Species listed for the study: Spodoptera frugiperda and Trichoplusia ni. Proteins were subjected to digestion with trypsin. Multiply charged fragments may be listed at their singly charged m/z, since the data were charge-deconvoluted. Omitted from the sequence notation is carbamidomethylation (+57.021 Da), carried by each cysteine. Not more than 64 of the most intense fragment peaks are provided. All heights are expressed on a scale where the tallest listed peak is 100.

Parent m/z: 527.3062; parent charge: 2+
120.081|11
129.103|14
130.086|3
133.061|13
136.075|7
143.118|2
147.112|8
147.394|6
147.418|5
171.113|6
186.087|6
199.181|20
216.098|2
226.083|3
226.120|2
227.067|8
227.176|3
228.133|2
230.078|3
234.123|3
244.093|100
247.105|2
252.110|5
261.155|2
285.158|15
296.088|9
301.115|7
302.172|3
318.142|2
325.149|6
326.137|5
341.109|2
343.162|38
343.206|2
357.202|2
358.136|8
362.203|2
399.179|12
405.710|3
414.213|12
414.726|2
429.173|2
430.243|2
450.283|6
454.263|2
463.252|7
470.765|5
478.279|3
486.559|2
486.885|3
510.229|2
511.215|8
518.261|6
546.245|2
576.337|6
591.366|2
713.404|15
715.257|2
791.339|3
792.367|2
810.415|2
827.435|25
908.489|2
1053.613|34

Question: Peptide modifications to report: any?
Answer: No, nothing to report.

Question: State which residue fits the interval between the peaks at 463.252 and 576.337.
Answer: gap=113.085; residue=leucine or isoleucine (L/I); residue mass=113.084

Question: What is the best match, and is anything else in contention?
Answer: LINHLTTNK
Match probability: 99%

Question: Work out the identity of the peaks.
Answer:
y1+ +K	147.112
y2+ +N	261.155
y3+ +T	362.203
y4+ +T	463.252
y5+ +L	576.337
y6+ +H	713.404
y6++	357.202
y7+ +N	827.435
y8++ +I	470.765
b2+ +LI	227.176
b4+ +NH	478.279
b5+ +L	591.366
y1-H2O+	129.103
y1-NH3+	130.086
y7-NH3+	810.415
y7-NH3++	405.710
a2+	199.181
a4+	450.283
parent+	1053.613

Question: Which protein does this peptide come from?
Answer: Eukaryotic translation initiation factor 3 subunit E (SFRICE_000080, A0A2H1X346, Spodoptera frugiperda), residues 116 to 124; the same sequence is also encoded elsewhere (other genes: 2).

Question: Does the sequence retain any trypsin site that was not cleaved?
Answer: Zero.